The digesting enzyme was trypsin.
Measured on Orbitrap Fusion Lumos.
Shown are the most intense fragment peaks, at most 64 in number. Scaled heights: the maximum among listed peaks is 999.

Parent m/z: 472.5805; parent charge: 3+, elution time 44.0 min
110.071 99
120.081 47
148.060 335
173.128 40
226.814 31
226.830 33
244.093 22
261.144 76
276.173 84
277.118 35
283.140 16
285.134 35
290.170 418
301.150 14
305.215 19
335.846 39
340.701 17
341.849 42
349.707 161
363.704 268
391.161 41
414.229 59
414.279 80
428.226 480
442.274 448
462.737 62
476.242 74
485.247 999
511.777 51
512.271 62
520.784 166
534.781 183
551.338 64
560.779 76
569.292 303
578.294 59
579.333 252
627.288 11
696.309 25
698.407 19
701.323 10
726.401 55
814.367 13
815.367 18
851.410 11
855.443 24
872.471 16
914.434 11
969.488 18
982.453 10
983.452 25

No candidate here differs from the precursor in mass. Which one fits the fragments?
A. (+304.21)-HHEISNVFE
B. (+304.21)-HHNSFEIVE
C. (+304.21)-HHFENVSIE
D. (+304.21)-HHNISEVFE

C

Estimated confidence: 0.99
Assignments:
y1	148.060
y2	261.144
b1	442.274
b2	579.333
b2^2	290.170
b3	726.401
b3^2	363.704
b4	855.443
b4^2	428.226
b5	969.488
b5^2	485.247
b6^2	534.781
b7^2	578.294
b5-H2O^2	476.242
b7-H2O^2	569.292
a1	414.279
a2	551.338
a3	698.407
internal EN	244.093
internal FE	277.118
internal NVS-H2O	283.140
internal HF	285.134
internal NVS	301.150
internal FEN	391.161
immonium H	110.071
immonium F	120.081
cleaved tag	305.215